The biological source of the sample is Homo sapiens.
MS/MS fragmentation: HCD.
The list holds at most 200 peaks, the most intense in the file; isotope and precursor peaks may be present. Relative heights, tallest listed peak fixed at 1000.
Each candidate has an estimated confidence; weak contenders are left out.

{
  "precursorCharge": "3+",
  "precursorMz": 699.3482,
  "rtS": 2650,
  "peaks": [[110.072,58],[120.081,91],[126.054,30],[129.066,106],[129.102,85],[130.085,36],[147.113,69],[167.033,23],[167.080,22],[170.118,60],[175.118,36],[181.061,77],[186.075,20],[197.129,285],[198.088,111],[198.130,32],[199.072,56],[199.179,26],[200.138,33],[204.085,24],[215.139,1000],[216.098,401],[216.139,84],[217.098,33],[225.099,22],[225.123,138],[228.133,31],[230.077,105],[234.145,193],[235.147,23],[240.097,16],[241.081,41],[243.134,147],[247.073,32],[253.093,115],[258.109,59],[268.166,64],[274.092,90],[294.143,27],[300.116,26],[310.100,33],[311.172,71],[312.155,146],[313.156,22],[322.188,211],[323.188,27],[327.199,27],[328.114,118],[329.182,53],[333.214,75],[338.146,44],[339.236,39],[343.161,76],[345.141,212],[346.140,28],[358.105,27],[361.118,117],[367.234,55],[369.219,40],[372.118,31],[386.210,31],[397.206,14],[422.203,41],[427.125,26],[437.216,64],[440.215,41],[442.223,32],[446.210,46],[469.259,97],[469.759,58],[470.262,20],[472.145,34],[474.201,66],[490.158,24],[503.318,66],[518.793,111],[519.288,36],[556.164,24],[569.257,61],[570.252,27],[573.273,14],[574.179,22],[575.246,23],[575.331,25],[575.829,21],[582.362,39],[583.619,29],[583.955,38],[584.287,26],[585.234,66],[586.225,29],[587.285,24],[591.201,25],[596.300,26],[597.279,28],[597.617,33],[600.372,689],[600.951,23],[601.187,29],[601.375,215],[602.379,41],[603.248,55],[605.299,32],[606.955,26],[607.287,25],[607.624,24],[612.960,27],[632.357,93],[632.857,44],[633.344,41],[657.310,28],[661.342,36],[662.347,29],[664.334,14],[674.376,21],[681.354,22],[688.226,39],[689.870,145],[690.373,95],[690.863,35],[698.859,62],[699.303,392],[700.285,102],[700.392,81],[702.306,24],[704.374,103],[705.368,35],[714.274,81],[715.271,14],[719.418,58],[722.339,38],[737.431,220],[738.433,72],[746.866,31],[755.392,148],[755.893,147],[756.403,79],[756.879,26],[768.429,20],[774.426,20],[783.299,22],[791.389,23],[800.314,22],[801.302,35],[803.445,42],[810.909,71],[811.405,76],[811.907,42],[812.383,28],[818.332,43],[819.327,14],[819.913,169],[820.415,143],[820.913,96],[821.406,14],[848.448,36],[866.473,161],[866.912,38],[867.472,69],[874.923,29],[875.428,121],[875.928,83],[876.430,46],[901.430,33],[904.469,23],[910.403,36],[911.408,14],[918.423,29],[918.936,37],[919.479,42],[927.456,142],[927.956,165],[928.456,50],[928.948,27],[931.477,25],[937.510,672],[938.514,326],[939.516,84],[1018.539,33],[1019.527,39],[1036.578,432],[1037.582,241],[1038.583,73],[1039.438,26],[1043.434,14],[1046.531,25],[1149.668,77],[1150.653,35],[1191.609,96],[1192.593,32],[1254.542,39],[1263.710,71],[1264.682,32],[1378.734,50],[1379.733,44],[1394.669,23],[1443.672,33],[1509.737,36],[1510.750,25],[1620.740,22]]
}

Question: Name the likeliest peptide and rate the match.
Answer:
  EISQEMDNLVAEHPGLVSK - very high

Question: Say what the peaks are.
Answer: 147.113 (y1 +K) | 234.145 (y2 +S) | 333.214 (y3 +V) | 503.318 (y5 +GL) | 600.372 (y6 +P) | 737.431 (y7 +H) | 369.219 (y7^2) | 866.473 (y8 +E) | 937.510 (y9 +A) | 469.259 (y9^2) | 1036.578 (y10 +V) | 518.793 (y10^2) | 1149.668 (y11 +L) | 575.331 (y11^2) | 1263.710 (y12 +N) | 632.357 (y12^2) | 1378.734 (y13 +D) | 689.870 (y13^2) | 755.392 (y14^2 +M) | 819.913 (y15^2 +E) | 927.456 (y17^2 +SQ) | 243.134 (b2 +EI) | 129.102 (y1-H2O) | 130.085 (y1-NH3) | 582.362 (y6-H2O) | 719.418 (y7-H2O) | 681.354 (y13-NH3^2) | 810.909 (y15-H2O^2) | 875.428 (y16-NH3^2) | 918.936 (y17-NH3^2) | 225.123 (b2-H2O) | 312.155 (b3-H2O) | 440.215 (b4-H2O) | 569.257 (b5-H2O) | 1043.434 (b9-NH3) | 215.139 (a2) | 198.088 (SQ-H2O internal) | 200.138 (NL-CO internal) | 216.098 (SQ internal) | 228.133 (NL internal) | 230.077 (DN internal) | 240.097 (QE-H2O internal) | 247.073 (MD internal) | 258.109 (QE internal) | 268.166 (PGL internal) | 311.172 (ISQ-H2O internal) | 329.182 (ISQ internal) | 338.146 (AEH internal) | 343.161 (DNL internal) | 345.141 (SQE internal) | 361.118 (MDN internal) | 367.234 (PGLV internal) | 437.216 (VAEH internal) | 474.201 (MDNL internal) | 490.158 (EMDN internal) | 110.072 (imm(H)) | 235.147 (y2 iso1) | 313.156 (b3-H2O iso1) | 469.759 (y9^2 iso1) | 470.262 (y9^2 iso2) | 575.829 (y11^2 iso1) | 601.375 (y6 iso1) | 602.379 (y6 iso2) | 632.857 (y12^2 iso1) | 690.373 (y13^2 iso1) | 738.433 (y7 iso1) | 755.893 (y14^2 iso1) | 811.405 (y15-H2O^2 iso1) | 811.907 (y15-H2O^2 iso2) | 820.415 (y15^2 iso1) | 820.913 (y15^2 iso2) | 867.472 (y8 iso1) | 875.928 (y16-NH3^2 iso1) | 876.430 (y16-NH3^2 iso2) | 927.956 (y17^2 iso1) | 928.456 (y17^2 iso2) | 938.514 (y9 iso1) | 939.516 (y9 iso2) | 1037.582 (y10 iso1) | 1038.583 (y10 iso2) | 1379.733 (y13 iso1)

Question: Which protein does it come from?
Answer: Carboxypeptidase A2 (CPA2, P48052), residues 128 to 146.

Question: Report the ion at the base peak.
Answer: At m/z 215.139: a2, corresponding to the first 2 residues (EI), charge 1+, minus CO.